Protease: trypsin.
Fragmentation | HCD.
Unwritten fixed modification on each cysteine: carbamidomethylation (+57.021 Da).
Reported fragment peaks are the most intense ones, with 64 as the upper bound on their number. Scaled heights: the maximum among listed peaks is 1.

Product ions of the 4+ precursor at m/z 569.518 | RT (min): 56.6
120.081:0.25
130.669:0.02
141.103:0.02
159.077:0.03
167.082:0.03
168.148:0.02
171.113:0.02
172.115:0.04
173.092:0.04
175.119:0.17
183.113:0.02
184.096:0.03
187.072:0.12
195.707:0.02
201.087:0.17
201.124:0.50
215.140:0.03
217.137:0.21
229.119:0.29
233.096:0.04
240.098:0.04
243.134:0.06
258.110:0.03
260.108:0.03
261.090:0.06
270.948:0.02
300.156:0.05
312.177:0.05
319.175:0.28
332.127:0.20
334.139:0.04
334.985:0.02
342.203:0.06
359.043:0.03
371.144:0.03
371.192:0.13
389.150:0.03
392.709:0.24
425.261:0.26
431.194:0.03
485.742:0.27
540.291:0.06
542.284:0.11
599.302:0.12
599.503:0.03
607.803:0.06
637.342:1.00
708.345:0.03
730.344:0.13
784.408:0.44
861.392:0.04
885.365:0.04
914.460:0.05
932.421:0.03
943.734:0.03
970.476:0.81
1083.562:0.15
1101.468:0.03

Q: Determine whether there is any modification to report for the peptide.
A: No modifications to list.

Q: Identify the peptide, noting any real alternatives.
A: DLLEQMMAEMIGEFPDLHR
Estimated probability: 0.99

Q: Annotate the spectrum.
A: 175.119 (y1+ +R); 312.177 (y2+ +H); 425.261 (y3+ +L); 540.291 (y4+ +D); 637.342 (y5+ +P); 319.175 (y5++); 784.408 (y6+ +F); 392.709 (y6++); 970.476 (y8+ +GE); 485.742 (y8++); 1083.562 (y9+ +I); 542.284 (y9++); 607.803 (y10++ +M); 229.119 (b2+ +DL); 342.203 (b3+ +L); 599.302 (b5+ +EQ); 730.344 (b6+ +M); 861.392 (b7+ +M); 932.421 (b8+ +A); 201.124 (a2+); 159.077 (int(GE-CO)); 171.113 (int(IG)); 173.092 (int(AE-CO)); 187.072 (int(GE)); 201.087 (int(AE)); 215.140 (int(LE-CO)); 233.096 (int(EM-CO)); 240.098 (int(EQ-H2O)); 243.134 (int(LE)); 258.110 (int(EQ)); 260.108 (int(QM)); 261.090 (int(EM)); 300.156 (int(IGE)); 332.127 (int(MAE)); 334.139 (int(GEF)); 371.192 (int(LEQ)); 389.150 (int(EQM)); 431.194 (int(EMIG)); 120.081 (F immonium)

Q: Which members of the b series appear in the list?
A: b2, b3, b5, b6, b7 and b8.

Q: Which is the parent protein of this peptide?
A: TraB domain-containing protein (TRABD, Q9H4I3), residues 235 to 253.